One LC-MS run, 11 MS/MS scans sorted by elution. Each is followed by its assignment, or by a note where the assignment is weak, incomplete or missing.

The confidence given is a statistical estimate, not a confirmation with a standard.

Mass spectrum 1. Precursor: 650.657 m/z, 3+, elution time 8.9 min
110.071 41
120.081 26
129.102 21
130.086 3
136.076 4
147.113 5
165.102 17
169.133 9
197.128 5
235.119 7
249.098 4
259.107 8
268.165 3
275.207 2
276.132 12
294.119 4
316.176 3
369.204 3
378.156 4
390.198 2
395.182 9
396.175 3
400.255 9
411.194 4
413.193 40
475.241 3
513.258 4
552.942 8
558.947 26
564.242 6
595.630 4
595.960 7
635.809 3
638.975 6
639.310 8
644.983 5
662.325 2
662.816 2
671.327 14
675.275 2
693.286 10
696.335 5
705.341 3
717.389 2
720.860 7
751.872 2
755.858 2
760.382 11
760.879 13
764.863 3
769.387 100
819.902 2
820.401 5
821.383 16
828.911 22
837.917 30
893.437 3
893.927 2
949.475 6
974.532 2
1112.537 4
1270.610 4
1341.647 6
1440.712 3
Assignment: FQHPVAGTYKKEC(+71.04)NEK (0.90)
Formula: C86H132N24O26S | Monoisotopic mass: 1948.9465 Da | Share of listed intensity explained: 73% | Source protein: GGGtGRT protein (Amuc_1903, B2UNK1) | Taxon: Akkermansia muciniphila | Residues the ladder does not order: F1-Q2, G7-T8, N14-E15
Annotated peaks: [(769.387, "y13++"), (110.071, "immonium H"), (413.193, "b3+"), (120.081, "immonium F"), (558.947, "y14+++"), (129.102, "y1-H2O+"), (821.383, "y6+"), (671.327, "y11++"), (760.879, "y13-NH3++"), (276.132, "b2+"), (760.382, "y13-H2O++"), (693.286, "y5+"), (395.182, "b3-H2O+"), (169.133, "internal PV-CO"), (259.107, "b2-NH3+"), (235.119, "internal HP"), (720.860, "y12++"), (564.242, "y4+"), (1341.647, "y11+"), (949.475, "y7+"), (147.113, "y1+"), (197.128, "internal PV"), (644.983, "precursor-NH3+++"), (1270.610, "y10+"), (136.076, "immonium Y"), (1112.537, "y8+"), (513.258, "y13+++"), (411.194, "y6++"), (635.809, "y10++"), (268.165, "internal PVA"), (475.241, "y7++"), (130.086, "y1-NH3+"), (1440.712, "y12+"), (662.325, "y11-H2O++"), (390.198, "y3+"), (675.275, "y5-H2O+"), (662.816, "y11-NH3++")]

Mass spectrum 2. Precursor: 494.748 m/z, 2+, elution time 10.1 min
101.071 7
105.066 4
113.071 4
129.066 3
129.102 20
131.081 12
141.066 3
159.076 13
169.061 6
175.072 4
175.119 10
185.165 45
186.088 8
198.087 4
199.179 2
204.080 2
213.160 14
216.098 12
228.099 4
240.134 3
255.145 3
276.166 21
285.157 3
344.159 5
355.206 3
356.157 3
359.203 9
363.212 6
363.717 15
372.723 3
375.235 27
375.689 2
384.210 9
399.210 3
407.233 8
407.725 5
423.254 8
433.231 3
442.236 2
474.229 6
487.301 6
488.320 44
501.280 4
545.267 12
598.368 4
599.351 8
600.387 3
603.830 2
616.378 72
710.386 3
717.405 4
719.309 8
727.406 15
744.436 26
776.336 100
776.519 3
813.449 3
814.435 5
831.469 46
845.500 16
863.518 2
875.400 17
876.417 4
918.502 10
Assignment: IVGC(+71.04)ADSPR (0.90)
Formula: C40H69N13O14S | Monoisotopic mass: 987.4808 Da | Share of listed intensity explained: 30% | Source protein: Thioredoxin family protein (Amuc_0852, B2UQF0) | Taxon: Akkermansia muciniphila | Residues the ladder does not order: S7-P8
Annotated peaks: [(776.336, "y7+"), (185.165, "a2+"), (875.400, "y8+"), (213.160, "b2+"), (545.267, "y5+"), (175.119, "y1+"), (359.203, "y3+"), (719.309, "y6+"), (474.229, "y4+"), (255.145, "y2-NH3+")]

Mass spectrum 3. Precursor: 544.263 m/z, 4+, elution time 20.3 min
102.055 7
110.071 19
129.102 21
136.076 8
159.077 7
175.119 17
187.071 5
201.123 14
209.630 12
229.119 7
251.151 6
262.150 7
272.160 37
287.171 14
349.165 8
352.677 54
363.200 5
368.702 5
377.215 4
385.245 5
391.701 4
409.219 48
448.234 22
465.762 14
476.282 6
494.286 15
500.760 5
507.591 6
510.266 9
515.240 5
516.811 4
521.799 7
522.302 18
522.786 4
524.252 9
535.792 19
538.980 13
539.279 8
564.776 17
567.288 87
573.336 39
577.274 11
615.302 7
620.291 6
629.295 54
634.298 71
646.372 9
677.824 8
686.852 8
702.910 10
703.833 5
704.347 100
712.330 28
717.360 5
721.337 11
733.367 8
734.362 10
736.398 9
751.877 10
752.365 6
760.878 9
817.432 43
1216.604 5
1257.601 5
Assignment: DLSHAPLHGAEEPSVGEVC(+71.04)R (0.90)
Formula: C91H144N28O32S | Monoisotopic mass: 2173.0222 Da | Share of listed intensity explained: 34% | Source protein: Anthranilate synthase (Amuc_1531, B2ULG5) | Taxon: Akkermansia muciniphila | Residues the ladder does not order: D1-L2, S3-A5, P6-E11
Annotated peaks: [(634.298, "y5+"), (629.295, "b12++"), (409.219, "internal LSHA"), (712.330, "b14-H2O++"), (448.234, "y3+"), (110.071, "immonium H"), (564.776, "b11++"), (175.119, "y1+"), (201.123, "a2+"), (721.337, "b14++"), (577.274, "y4+"), (524.252, "b5+"), (677.824, "b13++"), (349.165, "y2+"), (733.367, "y6+"), (102.055, "immonium E"), (229.119, "b2+"), (515.240, "y9-NH3++")]

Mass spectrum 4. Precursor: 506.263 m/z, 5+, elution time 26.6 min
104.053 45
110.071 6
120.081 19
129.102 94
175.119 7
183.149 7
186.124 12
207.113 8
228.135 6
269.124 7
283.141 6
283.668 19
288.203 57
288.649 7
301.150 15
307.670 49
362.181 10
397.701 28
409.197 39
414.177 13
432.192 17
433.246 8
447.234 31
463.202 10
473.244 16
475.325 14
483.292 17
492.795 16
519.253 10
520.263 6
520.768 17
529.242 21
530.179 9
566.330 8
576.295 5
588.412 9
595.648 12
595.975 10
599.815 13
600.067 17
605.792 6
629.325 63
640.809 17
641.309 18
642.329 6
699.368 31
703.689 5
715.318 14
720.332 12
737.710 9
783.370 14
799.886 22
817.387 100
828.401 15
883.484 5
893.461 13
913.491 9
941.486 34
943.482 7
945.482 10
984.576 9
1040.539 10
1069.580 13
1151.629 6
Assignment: MGKDPITC(+71.04)RPADLIKPGMEDLR (0.35); none of these (0.65)
Annotated peaks: [(817.387, "y7+"), (629.325, "y16+++"), (288.203, "y2+"), (104.053, "immonium M"), (409.197, "y7++"), (699.368, "y18+++"), (529.242, "b5+"), (432.192, "b4+"), (473.244, "y8++"), (301.150, "internal GKD"), (414.177, "b4-H2O+"), (720.332, "y6+"), (186.124, "internal GK"), (595.648, "y15+++"), (945.482, "y8+"), (1040.539, "y9-H2O+"), (737.710, "y19+++"), (175.119, "y1+"), (943.482, "y16++"), (642.329, "b6+")]

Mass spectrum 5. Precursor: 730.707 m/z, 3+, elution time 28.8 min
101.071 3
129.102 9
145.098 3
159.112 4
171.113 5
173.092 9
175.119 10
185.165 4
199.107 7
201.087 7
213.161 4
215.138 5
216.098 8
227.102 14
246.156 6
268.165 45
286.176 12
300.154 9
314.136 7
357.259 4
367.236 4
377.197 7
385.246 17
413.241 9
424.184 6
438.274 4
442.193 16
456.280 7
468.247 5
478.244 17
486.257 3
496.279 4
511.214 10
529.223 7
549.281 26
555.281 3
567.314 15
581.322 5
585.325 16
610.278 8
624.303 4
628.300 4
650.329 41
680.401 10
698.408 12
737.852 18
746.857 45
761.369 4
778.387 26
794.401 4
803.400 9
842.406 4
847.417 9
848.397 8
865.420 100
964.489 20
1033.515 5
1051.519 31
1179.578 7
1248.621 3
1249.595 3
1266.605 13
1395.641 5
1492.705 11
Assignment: ATIVAELPESQSVSQTATMAR (0.99)
Formula: C91H156N26O34S | Monoisotopic mass: 2189.0998 Da | Share of listed intensity explained: 89% | Source protein: Ice-binding protein C-terminal domain-containing protein (Amuc_0789, B2UQ88) | Taxon: Akkermansia muciniphila | Residues the ladder does not order: A1-T2
Annotated peaks: [(865.420, "y8+"), (746.857, "y14++"), (268.165, "b3-H2O+"), (650.329, "y6+"), (1051.519, "y10+"), (549.281, "y5+"), (778.387, "y7+"), (964.489, "y9+"), (737.852, "y14-H2O++"), (478.244, "y4+"), (385.246, "b4+"), (442.193, "internal PESQ"), (585.325, "b6+"), (567.314, "b6-H2O+"), (227.102, "internal PE"), (1266.605, "y12+"), (286.176, "b3+"), (698.408, "b7+"), (1492.705, "y14+"), (680.401, "b7-H2O+"), (175.119, "y1+"), (173.092, "b2+"), (803.400, "y15++"), (847.417, "y8-H2O+"), (413.241, "internal IVAE"), (300.154, "internal VAE"), (216.098, "internal SQ"), (848.397, "y8-NH3+"), (529.223, "internal PESQS"), (201.087, "internal AE"), (377.197, "y3+"), (314.136, "internal PES"), (1179.578, "y11+"), (456.280, "b5+"), (199.107, "internal PE-CO"), (246.156, "y2+"), (1395.641, "y13+"), (1033.515, "y10-H2O+"), (215.138, "internal TI"), (171.113, "internal VA"), (185.165, "internal IV-CO"), (438.274, "b5-H2O+"), (367.236, "b4-H2O+"), (213.161, "internal IV"), (101.071, "immonium Q"), (145.098, "a2+"), (1249.595, "y12-NH3+")]

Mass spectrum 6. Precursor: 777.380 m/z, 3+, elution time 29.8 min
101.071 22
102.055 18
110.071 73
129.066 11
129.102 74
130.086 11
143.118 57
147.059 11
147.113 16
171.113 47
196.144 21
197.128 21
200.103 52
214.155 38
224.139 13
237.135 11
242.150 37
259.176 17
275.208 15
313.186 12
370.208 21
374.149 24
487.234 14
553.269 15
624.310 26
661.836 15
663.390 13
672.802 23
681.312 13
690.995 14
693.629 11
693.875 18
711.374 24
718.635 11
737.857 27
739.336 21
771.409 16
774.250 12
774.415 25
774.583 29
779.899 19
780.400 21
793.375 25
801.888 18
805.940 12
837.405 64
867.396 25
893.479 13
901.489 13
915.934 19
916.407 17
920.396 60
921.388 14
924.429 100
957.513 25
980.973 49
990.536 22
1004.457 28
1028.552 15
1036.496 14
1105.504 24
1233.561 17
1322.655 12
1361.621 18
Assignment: GLAQLC(+71.04)AQIQQTHQDASGSFR (0.75); none of these (0.25)
Annotated peaks: [(924.429, "y16++"), (110.071, "immonium H"), (837.405, "y15++"), (143.118, "a2+"), (200.103, "internal AQ"), (980.973, "y17++"), (171.113, "b2+"), (214.155, "a3+"), (242.150, "b3+"), (1004.457, "y9+"), (737.857, "y13++"), (624.310, "y6+"), (793.375, "y14-NH3++"), (867.396, "y8+"), (374.149, "internal C(+71.04)AQ"), (1105.504, "y10+"), (672.802, "y12-NH3++"), (101.071, "immonium Q"), (370.208, "b4+"), (739.336, "y7+"), (801.888, "y14++"), (1361.621, "y12+"), (1233.561, "y11+"), (553.269, "y5+"), (487.234, "internal AQLC(+71.04)"), (1036.496, "y18-NH3++"), (224.139, "b3-H2O+"), (681.312, "y12++"), (313.186, "internal LAQ")]

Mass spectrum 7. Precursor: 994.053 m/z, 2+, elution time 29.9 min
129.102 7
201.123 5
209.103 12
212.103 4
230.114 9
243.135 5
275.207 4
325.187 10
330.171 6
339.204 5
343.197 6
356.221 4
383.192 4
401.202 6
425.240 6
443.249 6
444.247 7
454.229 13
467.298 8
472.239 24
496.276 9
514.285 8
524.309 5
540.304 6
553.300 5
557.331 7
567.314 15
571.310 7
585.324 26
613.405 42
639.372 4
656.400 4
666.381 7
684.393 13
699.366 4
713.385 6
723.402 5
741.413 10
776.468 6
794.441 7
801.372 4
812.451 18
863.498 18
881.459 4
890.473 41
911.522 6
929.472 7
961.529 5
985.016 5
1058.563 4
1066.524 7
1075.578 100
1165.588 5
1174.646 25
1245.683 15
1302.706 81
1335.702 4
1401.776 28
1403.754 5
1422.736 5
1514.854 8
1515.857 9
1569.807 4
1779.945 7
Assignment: AASLELVGAVPDSYPLQKK picked at isotope +1 (0.99)
Formula: C90H148N22O28 | Monoisotopic mass: 1985.0833 Da | Share of listed intensity explained: 75% | Source protein: Asparagine--tRNA ligase (asnS, B2UPZ1) | Taxon: Akkermansia muciniphila | Residues the ladder does not order: A1-S3, P11-D12, P15-Q17
Annotated peaks: [(1075.578, "y9+"), (1302.706, "y12+"), (613.405, "y5+"), (1401.776, "y13+"), (585.324, "b6+"), (1174.646, "y10+"), (472.239, "b5+"), (812.451, "b9+"), (863.498, "y7+"), (1245.683, "y11+"), (567.314, "b6-H2O+"), (454.229, "b5-H2O+"), (684.393, "b7+"), (741.413, "b8+"), (325.187, "b4-H2O+"), (1515.857, "y14+ M+1"), (230.114, "b3+"), (1514.854, "y14+"), (467.298, "internal PLQK"), (557.331, "a6+"), (666.381, "b7-H2O+"), (129.102, "y1-H2O+"), (444.247, "a5+"), (794.441, "b9-H2O+"), (443.249, "internal SLEL"), (911.522, "b10+"), (401.202, "internal ASLE"), (343.197, "b4+"), (776.468, "y6+"), (243.135, "internal LE"), (339.204, "internal PLQ"), (723.402, "b8-H2O+"), (201.123, "internal SL"), (275.207, "y2+"), (212.103, "b3-H2O+"), (383.192, "internal AVPD"), (656.400, "a7+")]

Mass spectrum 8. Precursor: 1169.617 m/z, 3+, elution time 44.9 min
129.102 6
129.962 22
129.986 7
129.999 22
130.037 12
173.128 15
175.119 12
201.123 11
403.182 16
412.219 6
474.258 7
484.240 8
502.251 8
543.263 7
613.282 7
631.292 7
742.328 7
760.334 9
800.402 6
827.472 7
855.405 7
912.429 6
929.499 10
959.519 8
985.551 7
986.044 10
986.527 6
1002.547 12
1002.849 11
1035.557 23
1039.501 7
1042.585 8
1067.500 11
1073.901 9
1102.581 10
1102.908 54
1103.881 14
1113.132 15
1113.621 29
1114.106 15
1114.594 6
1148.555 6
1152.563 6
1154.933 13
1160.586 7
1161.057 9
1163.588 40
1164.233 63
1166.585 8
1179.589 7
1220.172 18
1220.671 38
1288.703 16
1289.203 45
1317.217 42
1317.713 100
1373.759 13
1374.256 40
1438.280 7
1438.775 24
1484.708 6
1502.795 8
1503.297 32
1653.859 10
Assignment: not identified

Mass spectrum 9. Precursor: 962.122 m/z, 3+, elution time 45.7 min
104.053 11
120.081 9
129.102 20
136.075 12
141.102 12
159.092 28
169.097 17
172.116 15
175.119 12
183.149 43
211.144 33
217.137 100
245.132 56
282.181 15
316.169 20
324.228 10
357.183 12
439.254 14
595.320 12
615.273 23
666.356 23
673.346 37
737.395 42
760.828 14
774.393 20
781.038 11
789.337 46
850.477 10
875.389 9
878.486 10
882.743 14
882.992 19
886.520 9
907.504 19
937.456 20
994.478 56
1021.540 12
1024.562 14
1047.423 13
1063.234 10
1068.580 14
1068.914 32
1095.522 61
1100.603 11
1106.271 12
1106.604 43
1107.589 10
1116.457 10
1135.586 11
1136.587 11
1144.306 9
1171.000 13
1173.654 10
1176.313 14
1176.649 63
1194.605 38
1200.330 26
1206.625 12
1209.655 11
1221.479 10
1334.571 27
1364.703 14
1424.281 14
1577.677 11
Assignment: RLDDDPYGDC(+71.04)IWGIVTGYTPQAAMR (0.75); none of these (0.25)
Annotated peaks: [(1095.522, "y10+"), (994.478, "y9+"), (789.337, "b13++"), (673.346, "y6+"), (159.092, "immonium W"), (1334.571, "b11+"), (615.273, "b5+"), (774.393, "y7+"), (937.456, "y8+"), (760.828, "b12++"), (1364.703, "y13+"), (175.119, "y1+"), (136.075, "immonium Y"), (1577.677, "b13+"), (104.053, "immonium M"), (1221.479, "b10+"), (875.389, "b7+")]

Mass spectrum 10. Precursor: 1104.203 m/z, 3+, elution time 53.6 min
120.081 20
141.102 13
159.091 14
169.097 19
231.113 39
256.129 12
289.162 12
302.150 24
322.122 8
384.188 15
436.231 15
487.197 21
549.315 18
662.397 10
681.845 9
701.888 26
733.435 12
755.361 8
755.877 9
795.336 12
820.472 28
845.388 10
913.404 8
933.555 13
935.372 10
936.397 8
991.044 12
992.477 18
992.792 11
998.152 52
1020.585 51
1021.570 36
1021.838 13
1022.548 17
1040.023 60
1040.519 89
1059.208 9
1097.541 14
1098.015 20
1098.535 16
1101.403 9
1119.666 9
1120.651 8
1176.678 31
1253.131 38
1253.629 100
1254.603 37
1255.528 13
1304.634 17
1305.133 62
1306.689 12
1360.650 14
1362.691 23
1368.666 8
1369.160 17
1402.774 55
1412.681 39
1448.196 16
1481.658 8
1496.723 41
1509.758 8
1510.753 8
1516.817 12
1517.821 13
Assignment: FTAPASQCPTIDPEWQNPEGVSLSAILFGGR, carrying a sodium ion in place of a proton (+21.982 Da) at an undetermined site (0.90)
Source protein: Phosphoenolpyruvate carboxykinase [GTP] (pckG, B2URF0) | Taxon: Akkermansia muciniphila
Annotated peaks: [(1253.629, "y23++ M+1"), (1040.519, "y19++ M+1"), (1040.023, "y19++"), (1402.774, "y14+"), (1020.585, "y10+"), (231.113, "b2-H2O+"), (1253.131, "y23++"), (1176.678, "y12+"), (820.472, "y8+"), (701.888, "y14++"), (302.150, "b3-H2O+"), (487.197, "internal PASQC"), (120.081, "immonium F"), (549.315, "y5+"), (1304.634, "y24++"), (1369.160, "y25++ M+1"), (1098.535, "precursor-NH3+++"), (436.231, "y4+"), (384.188, "internal PASQ"), (1097.541, "y20++"), (159.091, "immonium W"), (1517.821, "y15+ M+1"), (933.555, "y9+"), (289.162, "y3+"), (733.435, "y7+"), (256.129, "internal PAS"), (1516.817, "y15+"), (662.397, "y6+"), (1119.666, "y11+"), (1368.666, "y25++")]

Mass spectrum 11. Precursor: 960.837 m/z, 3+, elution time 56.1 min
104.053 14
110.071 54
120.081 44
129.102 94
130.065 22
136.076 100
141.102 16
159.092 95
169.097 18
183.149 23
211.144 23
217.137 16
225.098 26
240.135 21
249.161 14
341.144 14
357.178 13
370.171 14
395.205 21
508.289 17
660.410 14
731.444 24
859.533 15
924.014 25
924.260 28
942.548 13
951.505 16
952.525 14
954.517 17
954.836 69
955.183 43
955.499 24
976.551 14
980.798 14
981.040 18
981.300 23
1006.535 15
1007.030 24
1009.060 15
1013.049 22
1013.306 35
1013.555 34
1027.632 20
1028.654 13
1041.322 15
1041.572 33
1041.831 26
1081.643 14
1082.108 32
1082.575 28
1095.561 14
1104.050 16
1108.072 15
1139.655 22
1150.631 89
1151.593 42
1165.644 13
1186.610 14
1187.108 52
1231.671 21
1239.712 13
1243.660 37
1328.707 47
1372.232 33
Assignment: HSGLLASMAPEFLETLLQ(+0.98)SAAAYRFR (0.75); none of these (0.25)
Annotated peaks: [(136.076, "immonium Y"), (954.836, "precursor-H2O+++"), (110.071, "immonium H"), (1187.108, "y21++"), (1328.707, "y24++"), (120.081, "immonium F"), (1151.593, "y20++"), (1243.660, "y22++"), (1372.232, "y25++"), (225.098, "b2+"), (1007.030, "y17++"), (395.205, "b4+"), (508.289, "b5+"), (1108.072, "y19++"), (104.053, "immonium M")]

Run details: Derived from Akkermansia muciniphila ATCC BAA-835. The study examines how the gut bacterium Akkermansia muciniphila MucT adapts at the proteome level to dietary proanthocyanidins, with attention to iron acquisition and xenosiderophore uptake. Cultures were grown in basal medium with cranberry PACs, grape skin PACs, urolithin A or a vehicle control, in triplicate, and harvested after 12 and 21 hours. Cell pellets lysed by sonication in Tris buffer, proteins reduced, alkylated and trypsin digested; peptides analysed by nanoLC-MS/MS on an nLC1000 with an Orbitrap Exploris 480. The sample: strain: MucT (ATCC BAA-835); material: cells; medium: basal medium; treatment: vehicle control; time: 21 h. Proteins were digested with trypsin. These are HCD spectra acquired on Orbitrap Exploris 480.